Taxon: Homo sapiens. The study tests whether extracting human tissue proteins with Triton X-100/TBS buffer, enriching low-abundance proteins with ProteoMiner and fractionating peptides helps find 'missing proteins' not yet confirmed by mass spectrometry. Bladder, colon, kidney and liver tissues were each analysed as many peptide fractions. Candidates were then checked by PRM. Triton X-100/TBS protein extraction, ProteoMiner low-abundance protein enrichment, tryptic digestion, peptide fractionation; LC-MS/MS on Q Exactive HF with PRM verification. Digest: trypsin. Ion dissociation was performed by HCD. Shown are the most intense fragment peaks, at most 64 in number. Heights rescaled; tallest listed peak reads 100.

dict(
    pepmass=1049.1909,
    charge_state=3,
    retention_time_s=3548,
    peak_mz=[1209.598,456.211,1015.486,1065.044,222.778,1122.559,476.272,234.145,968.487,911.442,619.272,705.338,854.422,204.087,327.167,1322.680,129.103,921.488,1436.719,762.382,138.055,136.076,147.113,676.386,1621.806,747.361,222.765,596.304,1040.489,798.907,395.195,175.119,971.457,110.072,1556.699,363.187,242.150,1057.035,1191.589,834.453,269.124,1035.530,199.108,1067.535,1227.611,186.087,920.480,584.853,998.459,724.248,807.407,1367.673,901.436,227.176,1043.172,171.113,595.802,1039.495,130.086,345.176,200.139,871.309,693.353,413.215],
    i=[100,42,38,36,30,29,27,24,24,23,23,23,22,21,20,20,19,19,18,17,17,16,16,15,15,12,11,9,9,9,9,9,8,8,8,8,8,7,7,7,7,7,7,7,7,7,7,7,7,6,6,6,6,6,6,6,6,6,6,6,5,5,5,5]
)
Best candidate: (ac)-TGQEYKPGNPPAEIGQNISSNSSASILESK, likely, 75%; TGQEYK(ac)PGNPPAEIGQNISSNSSASILESK, long shot, 15%
Same sequence; the site is what is uncertain.
Species: Homo sapiens | Observed mass: 3144.551 Da
Peak identities (first sequence): 129.103 is y1-H2O; 130.086 is y1-NH3; 136.076 is immonium Y; 147.113 is y1; 171.113 is internal IG; 186.087 is internal GQ; 227.176 is internal IL; 234.145 is y2; 269.124 is internal PGN; 345.176 is y3-H2O; 363.187 is y3; 395.195 is internal PPAE; 413.215 is internal IGQN; 476.272 is y4; 596.304 is internal PAEIGQ; 676.386 is y6; 834.453 is y8; 921.488 is y9; 1035.530 is y10; 1043.172 is prec-H2O 3+; 1065.044 is y21 2+; 1122.559 is y11; 1191.589 is y12-H2O; 1209.598 is y12; 1322.680 is y13; 1436.719 is y14; 1621.806 is y16